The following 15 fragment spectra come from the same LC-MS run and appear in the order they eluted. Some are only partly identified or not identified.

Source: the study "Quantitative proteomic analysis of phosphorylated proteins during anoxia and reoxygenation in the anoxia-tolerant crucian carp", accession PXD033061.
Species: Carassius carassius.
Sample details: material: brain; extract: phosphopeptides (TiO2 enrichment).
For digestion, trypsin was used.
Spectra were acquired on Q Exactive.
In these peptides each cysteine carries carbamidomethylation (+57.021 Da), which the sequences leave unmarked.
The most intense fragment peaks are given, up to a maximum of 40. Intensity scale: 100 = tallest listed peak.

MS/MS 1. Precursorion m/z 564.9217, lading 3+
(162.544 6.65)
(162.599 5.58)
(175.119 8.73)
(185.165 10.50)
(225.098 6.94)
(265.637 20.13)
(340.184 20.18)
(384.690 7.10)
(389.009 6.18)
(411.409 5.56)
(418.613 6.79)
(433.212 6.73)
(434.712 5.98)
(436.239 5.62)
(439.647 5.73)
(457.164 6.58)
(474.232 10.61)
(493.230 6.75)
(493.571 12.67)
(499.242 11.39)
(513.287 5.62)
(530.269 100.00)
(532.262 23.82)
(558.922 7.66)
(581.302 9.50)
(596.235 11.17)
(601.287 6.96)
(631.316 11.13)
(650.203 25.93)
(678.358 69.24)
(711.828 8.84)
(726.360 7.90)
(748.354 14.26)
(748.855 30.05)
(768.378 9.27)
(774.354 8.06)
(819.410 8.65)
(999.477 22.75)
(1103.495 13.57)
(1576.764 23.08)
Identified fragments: y1 +R 175.119, y5 433.212, y6 +P 530.269, y6²⁺ 265.637, y7 +T 631.316, y8 +H 768.378, y8²⁺ 384.690, y15-H3PO4²⁺ 748.354, parent-H3PO4³⁺ 532.262, parent-H2O³⁺ 558.922
Ranked matches:
* VGS(ph)MDNIKHTPGGGSR: 90%

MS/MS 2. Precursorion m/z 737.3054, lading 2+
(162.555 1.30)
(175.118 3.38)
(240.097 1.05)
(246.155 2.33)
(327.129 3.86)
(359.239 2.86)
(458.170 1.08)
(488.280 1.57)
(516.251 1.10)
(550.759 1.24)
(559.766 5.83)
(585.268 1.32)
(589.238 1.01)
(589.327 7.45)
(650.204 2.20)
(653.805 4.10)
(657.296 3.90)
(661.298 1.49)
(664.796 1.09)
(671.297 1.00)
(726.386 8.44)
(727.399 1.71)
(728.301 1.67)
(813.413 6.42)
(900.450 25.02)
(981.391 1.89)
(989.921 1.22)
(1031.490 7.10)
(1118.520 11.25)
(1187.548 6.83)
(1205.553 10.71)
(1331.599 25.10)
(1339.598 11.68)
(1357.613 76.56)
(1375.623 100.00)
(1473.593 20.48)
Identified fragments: y1 +R 175.118, y2 +A 246.155, y3 +L 359.239, y4 +E 488.280, y5 +T 589.327, y6 +H 726.386, y7 +S 813.413, y8 +S 900.450, y9 +M 1031.490, y9²⁺ 516.251, y10 +S 1118.520, y10²⁺ 559.766, y11 +S 1205.553, y12²⁺ +T 653.805, y10-H2O²⁺ 550.759, y11-H2O 1187.548, parent-H2O²⁺ 728.301, parent 1473.593
Ranked matches:
* S(ph)TSSMSSHTELAR: 98%

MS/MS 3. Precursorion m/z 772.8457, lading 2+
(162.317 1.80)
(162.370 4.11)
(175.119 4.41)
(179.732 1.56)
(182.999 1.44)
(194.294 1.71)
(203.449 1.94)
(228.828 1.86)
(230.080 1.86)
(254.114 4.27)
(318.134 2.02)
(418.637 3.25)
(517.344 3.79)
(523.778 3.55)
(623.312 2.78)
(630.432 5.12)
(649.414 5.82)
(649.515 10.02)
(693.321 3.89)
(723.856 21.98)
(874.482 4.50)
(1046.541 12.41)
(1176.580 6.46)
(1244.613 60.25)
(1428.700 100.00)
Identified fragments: y1 +R 175.119, y4 +TLK 517.344, y5 +I 630.432, y7 +ED 874.482, y9 +GD 1046.541, y9²⁺ 523.778, y11-H3PO4 1244.613, parent-H3PO4²⁺ 723.856
Ranked matches:
* TTS(ph)EGDEDITLKR: 40%
* T(ph)TSEGDEDITLKR: 35%
* TT(ph)SEGDEDITLKR: 20%
Localization is not certain.

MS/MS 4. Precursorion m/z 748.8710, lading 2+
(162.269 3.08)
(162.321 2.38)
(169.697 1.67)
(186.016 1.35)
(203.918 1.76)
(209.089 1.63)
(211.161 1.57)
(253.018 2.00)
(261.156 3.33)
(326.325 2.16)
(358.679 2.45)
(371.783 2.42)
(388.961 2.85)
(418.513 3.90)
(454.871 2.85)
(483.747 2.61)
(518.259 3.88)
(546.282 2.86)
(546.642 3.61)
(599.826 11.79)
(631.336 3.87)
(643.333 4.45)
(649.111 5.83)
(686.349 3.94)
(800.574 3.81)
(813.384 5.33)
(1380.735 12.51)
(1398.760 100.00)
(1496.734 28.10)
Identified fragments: y2 +NK 261.156, y5 +GEA 518.259, y6 +I 631.336, y11-H3PO4²⁺ 599.826, y12-H3PO4²⁺ 643.333, parent 1496.734
Ranked matches:
* LSLS(ph)QKEIGEANK: 85%
* another sequence or form: 15%

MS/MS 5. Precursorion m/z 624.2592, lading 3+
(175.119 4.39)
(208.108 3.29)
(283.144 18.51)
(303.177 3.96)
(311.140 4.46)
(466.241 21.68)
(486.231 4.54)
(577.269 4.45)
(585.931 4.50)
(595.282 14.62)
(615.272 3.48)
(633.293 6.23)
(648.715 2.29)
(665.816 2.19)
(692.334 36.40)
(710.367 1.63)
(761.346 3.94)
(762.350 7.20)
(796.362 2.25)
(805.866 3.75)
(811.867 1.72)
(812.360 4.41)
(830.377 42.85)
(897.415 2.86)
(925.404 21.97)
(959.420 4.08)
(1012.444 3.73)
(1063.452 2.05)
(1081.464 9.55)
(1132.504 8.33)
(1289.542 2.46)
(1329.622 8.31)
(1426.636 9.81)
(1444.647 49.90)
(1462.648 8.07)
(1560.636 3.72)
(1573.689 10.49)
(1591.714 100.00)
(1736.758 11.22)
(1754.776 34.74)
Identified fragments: y1 +R 175.119, y2 +Q 303.177, y3 +Y 466.241, y4 +E 595.282, y5 +P 692.334, y12 1560.636, b2 +YF 311.140, b6 796.362, b7 +E 925.404, b8 +S 1012.444, y4-H2O 577.269, y12-H3PO4 1462.648, b9-H3PO4 1081.464, a2 283.144, a7 897.415, int DRVD 486.231
Ranked matches:
* YFDRVDESS(ph)PEYQR: 95%

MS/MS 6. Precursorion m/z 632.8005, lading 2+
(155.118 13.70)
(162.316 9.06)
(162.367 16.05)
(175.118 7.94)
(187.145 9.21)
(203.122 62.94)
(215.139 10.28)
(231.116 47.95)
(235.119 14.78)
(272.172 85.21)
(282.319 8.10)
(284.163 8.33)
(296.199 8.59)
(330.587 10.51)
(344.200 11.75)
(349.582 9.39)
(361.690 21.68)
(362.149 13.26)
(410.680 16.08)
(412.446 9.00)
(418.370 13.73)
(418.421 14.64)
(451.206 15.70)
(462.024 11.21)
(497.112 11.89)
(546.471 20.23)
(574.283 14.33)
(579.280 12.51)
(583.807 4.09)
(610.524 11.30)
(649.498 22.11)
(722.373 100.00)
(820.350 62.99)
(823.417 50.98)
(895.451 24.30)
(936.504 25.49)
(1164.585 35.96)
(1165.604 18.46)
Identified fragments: y1 +R 175.118, y2 +P 272.172, y5²⁺ +HFS(ph) 362.149, y6 +P 820.350, y6²⁺ 410.680, b2 +VM 231.116, b3 +I 344.200, y6-H3PO4 722.373, y6-H3PO4²⁺ 361.690, y7-H3PO4 823.417, y8-H3PO4 936.504, b8-H3PO4 895.451, a2 203.122, parent-H3PO4²⁺ 583.807, int IT-CO 187.145, int IT 215.139, int PH 235.119
Ranked matches:
* VMITPHFS(ph)PR: 99%

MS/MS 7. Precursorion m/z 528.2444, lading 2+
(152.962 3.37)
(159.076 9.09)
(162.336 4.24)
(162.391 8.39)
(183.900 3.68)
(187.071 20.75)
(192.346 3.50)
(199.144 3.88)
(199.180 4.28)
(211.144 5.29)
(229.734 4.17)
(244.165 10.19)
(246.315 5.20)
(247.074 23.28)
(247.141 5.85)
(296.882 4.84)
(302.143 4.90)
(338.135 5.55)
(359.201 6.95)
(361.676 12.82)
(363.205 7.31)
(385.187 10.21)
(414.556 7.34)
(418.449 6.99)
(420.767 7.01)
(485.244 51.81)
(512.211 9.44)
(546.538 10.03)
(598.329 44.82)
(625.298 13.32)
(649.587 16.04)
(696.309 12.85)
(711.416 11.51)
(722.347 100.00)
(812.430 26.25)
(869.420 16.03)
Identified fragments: y2 +PK 244.165, y4 +ST(ph) 512.211, y5 +L 625.298, y6 +P 722.347, y6²⁺ 361.676, y7 +F 869.420, b2 +GE 187.071, a2 159.076
Ranked matches:
* GEFPLST(ph)PK: 70%
* GEFPLS(ph)TPK: 25%
Localization is not certain.

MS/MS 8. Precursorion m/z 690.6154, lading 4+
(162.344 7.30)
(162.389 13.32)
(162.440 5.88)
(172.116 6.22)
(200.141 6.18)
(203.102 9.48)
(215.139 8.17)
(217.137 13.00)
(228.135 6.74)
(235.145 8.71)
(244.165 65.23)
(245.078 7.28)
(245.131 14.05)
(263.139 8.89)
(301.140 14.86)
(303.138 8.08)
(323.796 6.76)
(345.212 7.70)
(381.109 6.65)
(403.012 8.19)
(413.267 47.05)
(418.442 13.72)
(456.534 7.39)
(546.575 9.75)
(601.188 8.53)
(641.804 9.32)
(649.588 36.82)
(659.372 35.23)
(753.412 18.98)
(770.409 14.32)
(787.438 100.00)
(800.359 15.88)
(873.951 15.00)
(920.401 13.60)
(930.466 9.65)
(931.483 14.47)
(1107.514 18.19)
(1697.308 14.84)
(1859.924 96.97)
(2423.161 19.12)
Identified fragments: y2 +PK 244.165, y3 +T 345.212, y6 +NSL 659.372, y7 +Q 787.438, b7 753.412, b17 1859.924, b17²⁺ 930.466, y7-NH3 770.409, a2 215.139, int LN 228.135, int ED 245.078
Ranked matches:
* LEDPVKAPPPKEDESLNIQNSLTPK: 90%

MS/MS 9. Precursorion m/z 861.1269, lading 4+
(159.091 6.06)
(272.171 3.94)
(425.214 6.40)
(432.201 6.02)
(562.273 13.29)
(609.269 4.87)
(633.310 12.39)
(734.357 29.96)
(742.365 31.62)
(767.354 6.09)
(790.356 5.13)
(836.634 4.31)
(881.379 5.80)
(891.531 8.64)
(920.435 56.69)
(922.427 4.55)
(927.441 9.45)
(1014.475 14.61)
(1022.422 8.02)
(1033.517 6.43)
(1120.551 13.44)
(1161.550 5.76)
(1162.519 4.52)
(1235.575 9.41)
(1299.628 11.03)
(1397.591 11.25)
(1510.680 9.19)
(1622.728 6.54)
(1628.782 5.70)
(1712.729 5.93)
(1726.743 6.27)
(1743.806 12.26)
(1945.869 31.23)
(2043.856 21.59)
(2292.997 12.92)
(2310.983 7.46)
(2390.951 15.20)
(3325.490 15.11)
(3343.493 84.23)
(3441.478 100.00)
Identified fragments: y3 +SYR 425.214, y4 +H 562.273, y5 +A 633.310, y6 +T 734.357, y7 +W 920.435, y8 +I 1033.517, y9 +S 1120.551, y10 +D 1235.575, b6 767.354, b12 1397.591, b13 +L 1510.680, b15 +SE 1726.743, b18 +DSD 2043.856, b18²⁺ 1022.422, b12-H3PO4 1299.628, b14-H2O²⁺ 790.356, b15-H3PO4 1628.782, b16-H3PO4 1743.806, b18-H3PO4 1945.869, b21-H3PO4 2310.983, b21-H2O 2390.951, parent-H3PO4⁴⁺ 836.634, parent 3441.478, immonium W 159.091
Ranked matches:
* RS(ph)SISRPETTSDLSEDSDYDSIWTAHSYR: 35%
* RSS(ph)ISRPETTSDLSEDSDYDSIWTAHSYR: 35%
* RSSIS(ph)RPETTSDLSEDSDYDSIWTAHSYR: 25%
Localization is not certain.

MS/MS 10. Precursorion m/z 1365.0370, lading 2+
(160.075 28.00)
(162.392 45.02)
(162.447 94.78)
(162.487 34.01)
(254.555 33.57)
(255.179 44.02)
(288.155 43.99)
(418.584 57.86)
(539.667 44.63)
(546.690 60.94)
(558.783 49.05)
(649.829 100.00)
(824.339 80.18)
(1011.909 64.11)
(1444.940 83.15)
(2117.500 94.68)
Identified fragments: y7 824.339, b3 +SLS 288.155
Ranked matches:
* SLSITQDQEY(ph)ESDEEASDDLSCK: 25%
* SLSITQDQEYES(ph)DEEASDDLSCK: 20%
* SLSITQDQEYESDEEASDDLS(ph)CK: 10%
* another sequence or form: 45%
Localization is not certain.

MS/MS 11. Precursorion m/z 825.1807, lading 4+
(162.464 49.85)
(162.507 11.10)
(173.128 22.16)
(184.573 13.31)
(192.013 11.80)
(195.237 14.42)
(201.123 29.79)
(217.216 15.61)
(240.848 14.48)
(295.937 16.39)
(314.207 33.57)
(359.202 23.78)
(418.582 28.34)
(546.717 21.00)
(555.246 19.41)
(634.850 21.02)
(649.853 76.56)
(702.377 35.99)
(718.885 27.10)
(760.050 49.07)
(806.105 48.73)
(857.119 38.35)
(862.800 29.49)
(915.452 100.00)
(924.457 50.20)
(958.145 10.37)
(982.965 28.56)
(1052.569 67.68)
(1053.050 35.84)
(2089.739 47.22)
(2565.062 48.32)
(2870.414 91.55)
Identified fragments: y3 +SPR 359.202, y9 915.452, b2 +SL 201.123, b3 +I 314.207, a2 173.128
Ranked matches:
* SLILTSTS(ph)PTLPRPHSPLPGHIGSSPLDSPR: 30%
* SLILTS(ph)TSPTLPRPHSPLPGHIGSSPLDSPR: 10%
* SLILTSTSPTLPRPHS(ph)PLPGHIGSSPLDSPR: 5%
* SLILT(ph)STSPTLPRPHSPLPGHIGSSPLDSPR: 5%
* another sequence or form: 50%
Localization is not certain.

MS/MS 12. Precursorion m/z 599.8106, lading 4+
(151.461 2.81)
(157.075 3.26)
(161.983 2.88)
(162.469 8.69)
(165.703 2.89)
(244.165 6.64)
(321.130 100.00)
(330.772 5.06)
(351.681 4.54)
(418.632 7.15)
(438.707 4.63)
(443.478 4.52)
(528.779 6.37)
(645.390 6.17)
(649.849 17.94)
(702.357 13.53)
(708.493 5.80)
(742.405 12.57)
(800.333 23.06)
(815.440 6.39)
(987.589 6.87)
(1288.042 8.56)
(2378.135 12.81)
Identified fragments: y2 +PK 244.165, y6 645.390, y14²⁺ 742.405, b6 800.333, y12-NH3²⁺ 649.849, b6-H3PO4 702.357, b6-H3PO4²⁺ 351.681, b7-H3PO4 815.440
Ranked matches:
* SRLS(ph)FELPANSQLDLSSVKPK: 35%
* S(ph)RLSFELPANSQLDLSSVKPK: 25%
* another sequence or form: 40%
Localization is not certain.

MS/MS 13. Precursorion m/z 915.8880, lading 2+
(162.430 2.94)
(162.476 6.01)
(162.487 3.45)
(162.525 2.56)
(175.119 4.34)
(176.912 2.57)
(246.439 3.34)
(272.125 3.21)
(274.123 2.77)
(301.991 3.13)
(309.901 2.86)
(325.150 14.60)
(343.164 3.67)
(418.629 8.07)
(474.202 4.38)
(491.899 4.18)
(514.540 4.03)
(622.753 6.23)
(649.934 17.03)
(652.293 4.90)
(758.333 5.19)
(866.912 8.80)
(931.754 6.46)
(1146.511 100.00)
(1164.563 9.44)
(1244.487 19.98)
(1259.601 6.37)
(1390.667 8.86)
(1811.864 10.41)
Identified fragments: y1 +R 175.119, y9 1244.487, y9²⁺ 622.753, b3 +EAA 272.125, b4 +A 343.164, b5 +M 474.202, y9-H3PO4 1146.511, y10-H3PO4 1259.601, b4-H2O 325.150, parent-H3PO4²⁺ 866.912, int AAM 274.123
Ranked matches:
* EAAAMLPMQFHS(ph)FDR: 90%

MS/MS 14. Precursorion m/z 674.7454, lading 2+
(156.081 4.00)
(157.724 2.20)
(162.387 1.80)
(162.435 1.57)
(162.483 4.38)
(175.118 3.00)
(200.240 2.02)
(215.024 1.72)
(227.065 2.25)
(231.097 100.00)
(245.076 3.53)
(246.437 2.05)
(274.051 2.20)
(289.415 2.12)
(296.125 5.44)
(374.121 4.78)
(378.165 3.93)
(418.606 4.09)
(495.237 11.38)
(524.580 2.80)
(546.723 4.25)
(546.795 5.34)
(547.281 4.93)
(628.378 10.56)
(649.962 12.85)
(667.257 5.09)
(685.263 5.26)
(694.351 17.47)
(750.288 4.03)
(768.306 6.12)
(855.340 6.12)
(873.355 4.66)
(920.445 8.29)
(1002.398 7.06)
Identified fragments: y2 +PD 231.097, y3 +F 378.165, b2 +ED 245.076, b3 +E 374.121, b2-H2O 227.065, b6-H3PO4 685.263, b8-H3PO4 873.355
Ranked matches:
* EDELS(ph)ETSFPD: 50%
* EDELSETS(ph)FPD: 30%
* EDELSET(ph)SFPD: 15%
Localization is not certain.

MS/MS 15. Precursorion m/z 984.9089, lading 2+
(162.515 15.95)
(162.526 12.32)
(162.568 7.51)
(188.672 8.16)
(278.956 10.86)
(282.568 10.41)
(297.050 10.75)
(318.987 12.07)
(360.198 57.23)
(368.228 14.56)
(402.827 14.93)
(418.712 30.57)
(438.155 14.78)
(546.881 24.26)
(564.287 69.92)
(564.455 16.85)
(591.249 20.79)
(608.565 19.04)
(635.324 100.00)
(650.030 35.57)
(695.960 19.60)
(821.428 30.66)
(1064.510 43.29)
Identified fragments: y3 +GQR 360.198, y5 +GF 564.287, y6 +A 635.324, y8 +SV 821.428, y10 +DQ 1064.510
Ranked matches:
* (pyro)-QYSQTS(ph)FDQSVAGFGQR: 55%
* (pyro)-QYSQT(ph)SFDQSVAGFGQR: 25%
* (pyro)-QYS(ph)QTSFDQSVAGFGQR: 5%
* another sequence or form: 15%
Localization is not certain.